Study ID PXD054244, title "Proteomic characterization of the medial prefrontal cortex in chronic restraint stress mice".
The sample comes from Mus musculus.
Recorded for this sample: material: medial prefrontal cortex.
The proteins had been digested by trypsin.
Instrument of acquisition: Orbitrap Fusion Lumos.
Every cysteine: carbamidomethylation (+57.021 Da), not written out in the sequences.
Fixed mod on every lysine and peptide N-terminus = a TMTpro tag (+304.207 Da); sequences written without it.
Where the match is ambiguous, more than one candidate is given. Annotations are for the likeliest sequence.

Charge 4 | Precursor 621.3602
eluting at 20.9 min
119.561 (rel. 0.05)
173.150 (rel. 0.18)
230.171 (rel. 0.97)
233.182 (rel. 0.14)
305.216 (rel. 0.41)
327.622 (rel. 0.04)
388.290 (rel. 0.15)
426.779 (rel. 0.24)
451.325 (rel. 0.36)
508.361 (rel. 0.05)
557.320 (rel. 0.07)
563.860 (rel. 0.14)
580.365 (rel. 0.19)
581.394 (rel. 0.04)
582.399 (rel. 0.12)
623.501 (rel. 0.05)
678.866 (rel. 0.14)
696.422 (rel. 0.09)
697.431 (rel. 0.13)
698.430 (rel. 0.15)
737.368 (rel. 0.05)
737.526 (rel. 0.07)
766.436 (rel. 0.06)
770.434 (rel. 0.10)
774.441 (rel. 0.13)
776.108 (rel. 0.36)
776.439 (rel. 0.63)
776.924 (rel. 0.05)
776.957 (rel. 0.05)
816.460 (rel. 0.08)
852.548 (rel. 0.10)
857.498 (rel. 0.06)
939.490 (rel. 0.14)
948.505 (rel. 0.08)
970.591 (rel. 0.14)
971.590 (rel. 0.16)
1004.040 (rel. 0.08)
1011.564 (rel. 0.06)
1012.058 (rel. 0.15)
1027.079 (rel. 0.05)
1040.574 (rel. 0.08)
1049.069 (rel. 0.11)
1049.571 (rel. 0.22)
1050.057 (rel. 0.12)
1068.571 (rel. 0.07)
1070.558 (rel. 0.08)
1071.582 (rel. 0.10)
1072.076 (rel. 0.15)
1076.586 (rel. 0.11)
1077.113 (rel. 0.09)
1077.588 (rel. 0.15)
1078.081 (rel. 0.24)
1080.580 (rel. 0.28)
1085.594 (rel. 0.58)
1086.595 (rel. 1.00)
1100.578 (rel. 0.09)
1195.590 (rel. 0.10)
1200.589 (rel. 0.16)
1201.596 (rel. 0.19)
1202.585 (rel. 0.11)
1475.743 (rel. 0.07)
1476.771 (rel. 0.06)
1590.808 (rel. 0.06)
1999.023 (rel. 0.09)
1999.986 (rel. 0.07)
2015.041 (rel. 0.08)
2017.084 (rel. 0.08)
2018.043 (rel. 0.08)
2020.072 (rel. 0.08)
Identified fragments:
y1 451.325
y2 580.365
y4^2 563.860
b1 737.526
b2 852.548
b2^2 426.779
b4^2 557.320
b6^2 678.866
tag ion 305.216
Peptide call: KDCTQDNKEK [90%]
Modifications: only the fixed ones; Monoisotopic mass: 2481.4003 Da; Precursor mass error: +4.6 ppm; Intensity explained: 16%; Bonds covered: 6 of 9; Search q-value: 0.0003; From protein: Protein-tyrosine kinase 2-beta (Ptk2b, Q9QVP9); Organism: Mus musculus; Neutral mass: 2481.412 Da; Order taken from the database: C3-T4, Q5-D6, N7-K8